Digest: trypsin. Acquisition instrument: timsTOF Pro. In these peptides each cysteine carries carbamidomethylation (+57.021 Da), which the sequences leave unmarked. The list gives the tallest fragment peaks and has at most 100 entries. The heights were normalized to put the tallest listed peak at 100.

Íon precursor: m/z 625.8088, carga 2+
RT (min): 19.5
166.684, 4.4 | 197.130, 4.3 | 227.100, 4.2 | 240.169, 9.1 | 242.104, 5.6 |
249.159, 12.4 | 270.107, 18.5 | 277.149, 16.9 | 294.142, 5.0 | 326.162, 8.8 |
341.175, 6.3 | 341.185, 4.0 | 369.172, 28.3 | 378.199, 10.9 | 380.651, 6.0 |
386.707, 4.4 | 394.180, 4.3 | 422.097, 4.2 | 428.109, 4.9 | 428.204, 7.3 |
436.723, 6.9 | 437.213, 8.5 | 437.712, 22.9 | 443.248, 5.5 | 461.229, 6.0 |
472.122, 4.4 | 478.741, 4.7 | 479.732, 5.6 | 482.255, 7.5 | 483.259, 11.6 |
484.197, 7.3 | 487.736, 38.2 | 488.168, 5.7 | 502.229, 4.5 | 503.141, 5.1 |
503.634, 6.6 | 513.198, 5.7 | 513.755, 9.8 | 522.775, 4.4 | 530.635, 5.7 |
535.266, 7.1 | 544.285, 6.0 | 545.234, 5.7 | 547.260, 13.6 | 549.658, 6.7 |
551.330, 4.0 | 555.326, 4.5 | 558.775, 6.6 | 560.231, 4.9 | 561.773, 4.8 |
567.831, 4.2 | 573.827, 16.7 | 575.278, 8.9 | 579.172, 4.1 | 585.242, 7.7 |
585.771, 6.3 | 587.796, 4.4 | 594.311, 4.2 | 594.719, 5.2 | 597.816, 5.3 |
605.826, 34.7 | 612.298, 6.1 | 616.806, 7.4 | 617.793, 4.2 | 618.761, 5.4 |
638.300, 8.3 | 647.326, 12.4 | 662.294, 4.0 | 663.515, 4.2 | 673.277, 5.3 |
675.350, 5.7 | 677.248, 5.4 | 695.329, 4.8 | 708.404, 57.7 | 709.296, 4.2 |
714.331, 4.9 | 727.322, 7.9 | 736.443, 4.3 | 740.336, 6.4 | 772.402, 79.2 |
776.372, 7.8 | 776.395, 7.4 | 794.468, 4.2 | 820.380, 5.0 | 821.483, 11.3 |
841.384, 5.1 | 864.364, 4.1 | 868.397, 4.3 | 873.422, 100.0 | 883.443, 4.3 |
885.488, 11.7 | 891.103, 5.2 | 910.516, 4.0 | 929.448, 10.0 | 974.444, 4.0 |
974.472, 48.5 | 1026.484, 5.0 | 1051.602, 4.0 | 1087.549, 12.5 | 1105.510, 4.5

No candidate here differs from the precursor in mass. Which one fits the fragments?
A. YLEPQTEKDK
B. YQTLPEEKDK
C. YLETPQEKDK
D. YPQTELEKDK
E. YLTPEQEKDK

E, which is YLTPEQEKDK. Matched fragment ions of the b and y series: 5 for A, 2 for B, 6 for C, 2 for D and 10 for E.

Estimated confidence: 98%
Interpreted peaks:
a2 249.16
b2 277.15
b3 378.20
y7-H2O(2+) 428.20
y7(2+) 437.21
y8-H2O(2+) 478.74
int PEQE 484.20
y8(2+) 487.74
y9-H2O(2+) 535.27
y9(2+) 544.29
parent-H2O(2+) 616.81
y5 647.33
b6-H2O 714.33
int PEQEKD 727.32
y6 776.37
y7 873.42
y8 974.47
y9 1087.55